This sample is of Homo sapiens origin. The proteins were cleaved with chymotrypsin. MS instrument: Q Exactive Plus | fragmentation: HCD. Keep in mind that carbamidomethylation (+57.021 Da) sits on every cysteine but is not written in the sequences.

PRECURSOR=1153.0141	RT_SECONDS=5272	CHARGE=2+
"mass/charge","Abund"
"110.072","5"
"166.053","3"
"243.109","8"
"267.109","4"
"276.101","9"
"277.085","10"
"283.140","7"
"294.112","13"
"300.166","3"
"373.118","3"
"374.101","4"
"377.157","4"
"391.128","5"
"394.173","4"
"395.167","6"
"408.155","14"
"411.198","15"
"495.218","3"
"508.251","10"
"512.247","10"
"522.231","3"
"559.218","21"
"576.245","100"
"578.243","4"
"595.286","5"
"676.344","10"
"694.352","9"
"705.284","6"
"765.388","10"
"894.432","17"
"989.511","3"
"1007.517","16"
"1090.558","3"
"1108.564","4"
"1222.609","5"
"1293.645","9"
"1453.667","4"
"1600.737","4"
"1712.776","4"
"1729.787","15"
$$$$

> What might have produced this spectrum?
HEQLSVAEITNACFEPANQM[Oxidation], 99%

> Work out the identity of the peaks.
immonium H: 110.07
y1: 166.05
internal NQ: 243.11
b2: 267.11
y2-H2O: 276.10
y2-NH3: 277.09
internal PAN: 283.14
y2: 294.11
b3-H2O: 377.16
y3-NH3: 391.13
b3: 395.17
y3: 408.16
internal PANQ: 411.20
b4: 508.25
y5-CH4SO: 512.25
y5-NH3: 559.22
y5: 576.25
b5: 595.29
b6-H2O: 676.34
b6: 694.35
y6: 705.28
b7: 765.39
b8: 894.43
b9-H2O: 989.51
b9: 1007.52
b10-H2O: 1090.56
b10: 1108.56
b11: 1222.61
b12: 1293.65
b13: 1453.67
b14: 1600.74
b15: 1729.79

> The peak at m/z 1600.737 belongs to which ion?
m/z 1600.737 is labelled b14, which refers to the first 14 residues (HEQLSVAEITNACF), charge 1+.

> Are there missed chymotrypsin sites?
2 in total, after L4 and F14.

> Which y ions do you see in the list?
y1, y2, y3, y5 and y6.